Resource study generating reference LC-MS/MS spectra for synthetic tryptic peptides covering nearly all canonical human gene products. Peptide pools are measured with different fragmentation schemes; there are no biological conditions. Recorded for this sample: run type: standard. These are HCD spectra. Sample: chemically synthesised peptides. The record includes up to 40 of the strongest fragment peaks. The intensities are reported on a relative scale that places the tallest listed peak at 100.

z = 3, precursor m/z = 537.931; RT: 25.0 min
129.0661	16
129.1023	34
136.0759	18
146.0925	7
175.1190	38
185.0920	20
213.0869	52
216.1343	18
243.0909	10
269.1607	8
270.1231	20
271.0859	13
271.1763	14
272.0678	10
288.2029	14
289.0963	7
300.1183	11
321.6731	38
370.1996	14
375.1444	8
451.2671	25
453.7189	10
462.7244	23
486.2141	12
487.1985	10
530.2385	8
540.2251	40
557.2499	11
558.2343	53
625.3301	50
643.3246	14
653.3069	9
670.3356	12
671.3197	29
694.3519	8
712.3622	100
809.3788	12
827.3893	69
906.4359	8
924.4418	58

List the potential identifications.
QC(+57.02)SKALPDSSSYIR [very strong, 99%]

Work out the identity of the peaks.
m/z 136.0759: immonium Y
m/z 175.1190: y1
m/z 185.0920: int. PD-CO
m/z 213.0869: int. PD
m/z 216.1343: int. SK
m/z 271.0859: b2-H2O
m/z 271.1763: y2-NH3
m/z 272.0678: b2-NH3
m/z 288.2029: y2
m/z 289.0963: b2
m/z 300.1183: int. PDS
m/z 451.2671: y3
m/z 453.7189: y8-H2O++
m/z 462.7244: y8++
m/z 486.2141: b4-H2O
m/z 487.1985: b4-NH3
m/z 557.2499: b5-H2O
m/z 558.2343: b5-NH3
m/z 625.3301: y5
m/z 670.3356: b6-H2O
m/z 671.3197: b6-NH3
m/z 694.3519: y6-H2O
m/z 712.3622: y6
m/z 809.3788: y7-H2O
m/z 827.3893: y7
m/z 906.4359: y8-H2O
m/z 924.4418: y8

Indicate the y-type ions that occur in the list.
y1, y2, y3, y5, y6, y7 and y8.

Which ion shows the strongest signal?
That's y6 at m/z 712.3622, in other words the last 6 residues (SSSYIR), charge 1+.

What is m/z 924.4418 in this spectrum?
The peak at m/z 924.4418 is the ion y8, which here means the last 8 residues (PDSSSYIR), charge 1+.

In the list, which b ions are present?
b2.